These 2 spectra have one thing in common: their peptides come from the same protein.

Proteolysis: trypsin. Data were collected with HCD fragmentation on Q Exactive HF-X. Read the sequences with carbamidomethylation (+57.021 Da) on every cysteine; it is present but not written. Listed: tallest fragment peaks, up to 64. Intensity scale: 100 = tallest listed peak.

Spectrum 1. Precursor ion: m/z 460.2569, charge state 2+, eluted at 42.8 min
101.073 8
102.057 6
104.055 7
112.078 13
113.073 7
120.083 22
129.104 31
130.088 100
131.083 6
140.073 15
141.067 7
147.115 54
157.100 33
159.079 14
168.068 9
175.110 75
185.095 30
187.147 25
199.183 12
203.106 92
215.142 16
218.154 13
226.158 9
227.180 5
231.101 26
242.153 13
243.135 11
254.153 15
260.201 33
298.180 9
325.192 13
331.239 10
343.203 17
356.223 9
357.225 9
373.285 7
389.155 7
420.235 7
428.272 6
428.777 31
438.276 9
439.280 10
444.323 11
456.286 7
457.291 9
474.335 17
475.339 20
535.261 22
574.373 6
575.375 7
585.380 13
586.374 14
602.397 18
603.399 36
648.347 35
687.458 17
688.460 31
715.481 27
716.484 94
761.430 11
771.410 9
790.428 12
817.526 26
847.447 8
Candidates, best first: {"GTIIDCIK": "99%"}
Labelled peaks: 129.104 -> y1-H2O | 130.088 -> y1-NH3 | 131.083 -> a2 | 141.067 -> b2-H2O | 147.115 -> y1 | 159.079 -> b2 | 254.153 -> b3-H2O | 260.201 -> y2 | 389.155 -> int(IDC) | 420.235 -> y3 | 535.261 -> y4 | 648.347 -> y5 | 761.430 -> y6

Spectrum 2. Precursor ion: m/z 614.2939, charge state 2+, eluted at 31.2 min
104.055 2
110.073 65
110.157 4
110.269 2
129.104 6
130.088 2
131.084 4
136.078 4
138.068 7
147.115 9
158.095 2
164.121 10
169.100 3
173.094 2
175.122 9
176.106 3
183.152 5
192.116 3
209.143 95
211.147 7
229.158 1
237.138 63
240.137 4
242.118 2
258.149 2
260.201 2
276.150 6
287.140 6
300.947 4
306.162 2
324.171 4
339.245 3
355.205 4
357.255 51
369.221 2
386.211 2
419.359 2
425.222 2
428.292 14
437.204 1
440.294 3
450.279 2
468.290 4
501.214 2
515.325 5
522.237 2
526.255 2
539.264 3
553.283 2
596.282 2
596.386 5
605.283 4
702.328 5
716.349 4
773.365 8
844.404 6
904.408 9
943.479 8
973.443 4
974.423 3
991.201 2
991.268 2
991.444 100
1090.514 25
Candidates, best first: {"HVSMAYNSYR": "99%"}
Labelled peaks: 104.055 -> imm M | 110.073 -> imm H | 136.078 -> imm Y | 158.095 -> y1-NH3 | 175.122 -> y1 | 209.143 -> a2 | 237.138 -> b2 | 306.162 -> b3-H2O | 324.171 -> b3 | 425.222 -> y3 | 437.204 -> b4-H2O | 522.237 -> y4-NH3 | 526.255 -> b5 | 539.264 -> y4 | 605.283 -> precursor-H2O++ | 702.328 -> y5 | 773.365 -> y6 | 904.408 -> y7 | 974.423 -> y8-NH3 | 991.444 -> y8 | 1090.514 -> y9

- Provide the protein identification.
  Rqc2 homolog RqcH (fbnA, A0A1D2KVW8, Brochothrix thermosphacta).

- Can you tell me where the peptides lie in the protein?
  GTIIDCIK (137-144), HVSMAYNSYR (145-154).

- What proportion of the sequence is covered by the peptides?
  The peptides cover 18 of the 567 residues, i.e. 3%.